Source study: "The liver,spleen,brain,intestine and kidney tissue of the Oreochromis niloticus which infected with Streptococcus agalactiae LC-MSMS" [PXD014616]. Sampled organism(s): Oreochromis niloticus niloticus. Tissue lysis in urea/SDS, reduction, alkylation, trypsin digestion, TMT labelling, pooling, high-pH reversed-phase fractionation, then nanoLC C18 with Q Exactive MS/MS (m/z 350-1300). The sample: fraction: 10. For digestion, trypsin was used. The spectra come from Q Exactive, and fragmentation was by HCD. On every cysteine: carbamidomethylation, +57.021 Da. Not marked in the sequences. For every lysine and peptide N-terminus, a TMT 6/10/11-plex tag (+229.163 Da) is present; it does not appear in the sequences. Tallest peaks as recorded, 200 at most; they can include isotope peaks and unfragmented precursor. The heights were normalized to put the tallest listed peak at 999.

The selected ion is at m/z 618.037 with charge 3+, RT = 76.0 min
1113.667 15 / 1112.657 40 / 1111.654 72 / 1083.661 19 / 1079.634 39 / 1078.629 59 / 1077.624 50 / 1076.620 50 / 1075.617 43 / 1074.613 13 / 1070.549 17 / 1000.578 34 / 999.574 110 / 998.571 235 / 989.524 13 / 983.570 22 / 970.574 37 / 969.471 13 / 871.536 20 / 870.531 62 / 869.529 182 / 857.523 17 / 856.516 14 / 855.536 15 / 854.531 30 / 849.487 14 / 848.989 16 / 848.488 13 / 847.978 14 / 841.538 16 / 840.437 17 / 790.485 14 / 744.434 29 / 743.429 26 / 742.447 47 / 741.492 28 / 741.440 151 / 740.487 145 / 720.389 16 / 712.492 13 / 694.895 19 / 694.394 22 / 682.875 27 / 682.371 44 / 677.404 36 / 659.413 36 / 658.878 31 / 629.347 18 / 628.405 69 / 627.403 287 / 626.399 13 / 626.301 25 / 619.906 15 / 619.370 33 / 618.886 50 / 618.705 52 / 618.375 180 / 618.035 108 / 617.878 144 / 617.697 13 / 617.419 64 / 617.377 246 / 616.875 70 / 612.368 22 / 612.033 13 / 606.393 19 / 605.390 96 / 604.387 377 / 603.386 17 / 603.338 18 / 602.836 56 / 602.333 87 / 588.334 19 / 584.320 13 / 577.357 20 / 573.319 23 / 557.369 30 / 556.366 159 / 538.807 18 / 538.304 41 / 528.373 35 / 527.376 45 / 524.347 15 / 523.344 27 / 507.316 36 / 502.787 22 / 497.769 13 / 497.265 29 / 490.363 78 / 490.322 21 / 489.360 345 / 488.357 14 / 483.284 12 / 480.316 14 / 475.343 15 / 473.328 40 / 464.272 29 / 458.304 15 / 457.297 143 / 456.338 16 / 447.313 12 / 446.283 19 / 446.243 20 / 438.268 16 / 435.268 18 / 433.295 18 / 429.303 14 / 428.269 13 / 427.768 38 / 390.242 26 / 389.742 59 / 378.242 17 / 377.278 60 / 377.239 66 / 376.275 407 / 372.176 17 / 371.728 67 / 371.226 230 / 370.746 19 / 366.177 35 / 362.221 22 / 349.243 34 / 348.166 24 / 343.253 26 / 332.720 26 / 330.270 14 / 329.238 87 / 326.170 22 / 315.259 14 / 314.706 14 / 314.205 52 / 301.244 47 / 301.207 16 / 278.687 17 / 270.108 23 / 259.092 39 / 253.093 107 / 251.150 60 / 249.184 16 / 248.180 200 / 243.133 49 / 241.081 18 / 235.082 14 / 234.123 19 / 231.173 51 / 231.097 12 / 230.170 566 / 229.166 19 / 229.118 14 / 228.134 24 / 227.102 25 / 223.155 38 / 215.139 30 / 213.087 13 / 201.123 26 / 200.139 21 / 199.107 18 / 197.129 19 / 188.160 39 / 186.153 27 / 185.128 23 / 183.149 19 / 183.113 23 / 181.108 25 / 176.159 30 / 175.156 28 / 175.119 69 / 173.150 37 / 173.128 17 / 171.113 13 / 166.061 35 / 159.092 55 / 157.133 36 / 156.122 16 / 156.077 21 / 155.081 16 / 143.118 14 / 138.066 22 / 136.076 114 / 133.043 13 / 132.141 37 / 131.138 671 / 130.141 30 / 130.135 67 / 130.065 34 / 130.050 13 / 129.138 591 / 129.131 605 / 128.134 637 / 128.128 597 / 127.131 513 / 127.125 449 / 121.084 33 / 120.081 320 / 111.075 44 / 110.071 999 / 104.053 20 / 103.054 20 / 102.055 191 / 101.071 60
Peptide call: VQVALEELHDLK (prob. 99%)
Mods: only the fixed ones | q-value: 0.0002 | Neutral mass: 1851.089 Da | Residues the ladder does not order: none
Peak identities: 101.071 is Imm-Q; 102.055 is Imm-E; 110.071 is Imm-H; 111.075 is Imm-H+i; 127.125 is reporter ion; 127.131 is reporter ion; 128.128 is reporter ion; 128.134 is reporter ion; 129.131 is reporter ion; 129.138 is reporter ion; 130.135 is reporter ion; 130.141 is reporter ion; 131.138 is reporter ion; 132.141 is reporter ion+i; 143.118 is internal VA-28; 157.133 is internal AL-28; 171.113 is internal VA; 185.128 is internal AL; 200.139 is internal QV-28; 201.123 is internal DL-28; 215.139 is internal LE-28; 223.155 is internal LH-28; 228.134 is internal QV; 229.118 is internal DL; 230.170 is cleaved tag; 231.097 is internal EE-28; 231.173 is cleaved tag+i; 241.081 is internal EE-18; 243.133 is internal LE; 251.150 is internal LH; 253.093 is internal HD; 259.092 is internal EE; 301.244 is a1; 329.238 is b1; 362.221 is y4-18(2+); 366.177 is internal LHD; 371.226 is y4(2+); 371.728 is y4(2+)+i; 372.176 is internal LEE; 376.275 is y1; 377.278 is y1+i; 427.768 is y5(2+); 428.269 is y5(2+)+i; 429.303 is a2; 457.297 is b2; 458.304 is b2+i; 483.284 is y6-18(2+); 489.360 is y2; 490.363 is y2+i; 528.373 is a3; 556.366 is b3; 557.369 is b3+i; 604.387 is y3; 605.390 is y3+i; 606.393 is y3+2i; 612.033 is precursor-18(3+); 612.368 is precursor-18(3+)+i; 618.035 is precursor(3+); 618.375 is precursor(3+)+i; 618.705 is precursor(3+)+2i; 627.403 is b4; 628.405 is b4+i; 682.371 is b10(2+); 682.875 is b10(2+)+i; 712.492 is a5; 740.487 is b5; 741.440 is y4; 741.492 is b5+i; 742.447 is y4+i; 841.538 is a6; 854.531 is y5; 855.536 is y5+i; 869.529 is b6; 870.531 is b6+i; 871.536 is b6+2i; 970.574 is a7; 983.570 is y6; 998.571 is b7; 999.574 is b7+i; 1000.578 is b7+2i; 1083.661 is a8; 1111.654 is b8; 1112.657 is b8+i; 1113.667 is b8+2i